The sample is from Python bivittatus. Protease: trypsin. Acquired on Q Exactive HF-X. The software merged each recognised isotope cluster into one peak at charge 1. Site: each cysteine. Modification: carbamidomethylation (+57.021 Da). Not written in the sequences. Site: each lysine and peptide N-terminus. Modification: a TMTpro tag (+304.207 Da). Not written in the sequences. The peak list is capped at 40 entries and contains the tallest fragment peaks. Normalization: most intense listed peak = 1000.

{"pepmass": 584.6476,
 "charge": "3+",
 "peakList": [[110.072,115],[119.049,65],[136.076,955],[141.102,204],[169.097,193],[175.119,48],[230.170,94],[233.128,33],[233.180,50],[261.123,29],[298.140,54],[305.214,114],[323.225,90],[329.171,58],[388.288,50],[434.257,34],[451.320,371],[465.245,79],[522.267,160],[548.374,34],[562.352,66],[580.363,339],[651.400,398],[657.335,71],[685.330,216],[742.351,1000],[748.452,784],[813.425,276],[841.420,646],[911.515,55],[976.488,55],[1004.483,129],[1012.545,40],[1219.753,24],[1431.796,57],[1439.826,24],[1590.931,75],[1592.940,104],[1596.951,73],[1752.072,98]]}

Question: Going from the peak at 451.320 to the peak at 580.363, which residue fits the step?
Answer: A residue mass of 129.043, that of glutamate (E), matches the observed gap of 129.043.

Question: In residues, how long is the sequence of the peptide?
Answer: Residues: 10.

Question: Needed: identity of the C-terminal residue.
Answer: Lysine (K).

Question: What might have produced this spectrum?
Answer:
* CGYGVYPAEK [near certain]

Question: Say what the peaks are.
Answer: y1 (451.320) | y2 (580.363) | y3 (651.400) | y4 (748.452) | y5 (911.515) | b1 (465.245) | b2 (522.267) | b3 (685.330) | b4 (742.351) | b5 (841.420) | b6 (1004.483) | y2-H2O (562.352) | a3 (657.335) | a5 (813.425) | a6 (976.488) | PA-CO internal (141.102) | PA internal (169.097) | YP-CO internal (233.128) | YP internal (261.123) | PAE internal (298.140) | immonium Y (136.076) | whole tag (305.214)

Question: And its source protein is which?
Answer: Nebulin-related-anchoring protein-like (LOC103055167, A0A9F2RCD1), residues 9 to 18.

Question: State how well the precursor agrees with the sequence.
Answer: The m/z calculates to 584.6476, so the error is 0.0 ppm.

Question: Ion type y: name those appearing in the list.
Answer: y1, y2, y3, y4 and y5.

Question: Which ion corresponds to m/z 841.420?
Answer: Ion: b5. m/z: 841.420. Corresponds to the first 5 residues (CGYGV), charge 1+.